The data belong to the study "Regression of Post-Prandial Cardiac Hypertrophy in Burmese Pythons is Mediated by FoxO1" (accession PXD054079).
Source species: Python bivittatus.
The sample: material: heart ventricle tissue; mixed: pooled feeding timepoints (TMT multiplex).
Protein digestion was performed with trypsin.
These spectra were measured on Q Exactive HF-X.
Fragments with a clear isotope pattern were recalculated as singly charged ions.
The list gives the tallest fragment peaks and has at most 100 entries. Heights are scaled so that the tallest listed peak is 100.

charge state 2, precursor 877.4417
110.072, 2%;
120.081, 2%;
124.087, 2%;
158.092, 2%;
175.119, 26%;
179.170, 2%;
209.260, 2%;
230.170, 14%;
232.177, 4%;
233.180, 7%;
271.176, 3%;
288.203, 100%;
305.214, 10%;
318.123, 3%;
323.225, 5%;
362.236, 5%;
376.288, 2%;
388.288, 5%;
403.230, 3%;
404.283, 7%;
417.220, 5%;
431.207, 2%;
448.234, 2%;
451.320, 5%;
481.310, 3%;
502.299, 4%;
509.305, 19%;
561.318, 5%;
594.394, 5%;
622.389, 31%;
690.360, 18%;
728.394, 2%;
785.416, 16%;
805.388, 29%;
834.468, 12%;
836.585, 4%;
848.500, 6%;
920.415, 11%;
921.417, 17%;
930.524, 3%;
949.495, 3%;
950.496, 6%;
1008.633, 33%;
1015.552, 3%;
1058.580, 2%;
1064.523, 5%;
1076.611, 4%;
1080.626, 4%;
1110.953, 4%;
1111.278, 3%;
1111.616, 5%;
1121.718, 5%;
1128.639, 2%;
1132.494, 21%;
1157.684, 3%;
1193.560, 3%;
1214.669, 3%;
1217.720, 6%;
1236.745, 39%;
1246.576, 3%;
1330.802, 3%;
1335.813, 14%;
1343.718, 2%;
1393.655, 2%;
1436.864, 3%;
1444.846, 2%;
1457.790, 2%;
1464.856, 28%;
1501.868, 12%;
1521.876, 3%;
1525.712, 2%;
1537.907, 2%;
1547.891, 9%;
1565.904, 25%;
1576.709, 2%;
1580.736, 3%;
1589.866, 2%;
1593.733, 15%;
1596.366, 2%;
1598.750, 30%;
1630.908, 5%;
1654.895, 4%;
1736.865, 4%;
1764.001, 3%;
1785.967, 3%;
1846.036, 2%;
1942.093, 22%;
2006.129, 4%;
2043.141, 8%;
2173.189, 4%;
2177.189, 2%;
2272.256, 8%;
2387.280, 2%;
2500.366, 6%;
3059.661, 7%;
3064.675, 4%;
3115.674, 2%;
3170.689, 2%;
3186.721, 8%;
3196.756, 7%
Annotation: 175.119 y1 +R, 448.234 y3 +LC[Carbamidomethyl], 561.318 y4 +I, 690.360 y5 +E, 805.388 y6 +D, 920.415 y7 +N[Deamidated], 1132.494 y9 +PD, 362.236 b1 +[TMTpro]-G, 509.305 b2 +F, 622.389 b3 +I, 834.468 b5 +PD, 949.495 b6 +N[Deamidated], 1064.523 b7 +D, 1193.560 b8 +E, 158.092 y1-NH3, 318.123 y2-NH3, 431.207 y3-NH3, 481.310 a2, 594.394 a3, 120.081 immonium F, 305.214 whole tag
Plausible peptides:
#1 [TMTpro]-GFIPDN[Deamidated]DEILC[Carbamidomethyl]R [0.99]
PTMs: a TMTpro tag on the N-terminus, deamidation on N6 and carbamidomethylation on C11; Formula: C70[13C]7H121N17[15N]2O25S; Theoretical neutral mass: 1752.8677 Da; Precursor error: +0.6 ppm; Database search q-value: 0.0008; Protein match: Four and a half LIM domains protein 3 (FHL3, A0A9F5IWJ6); Location: 262-273; Organism: Python bivittatus; Measured neutral mass: 1752.869 Da; Order not shown by the fragments: P4-D5, L10-C11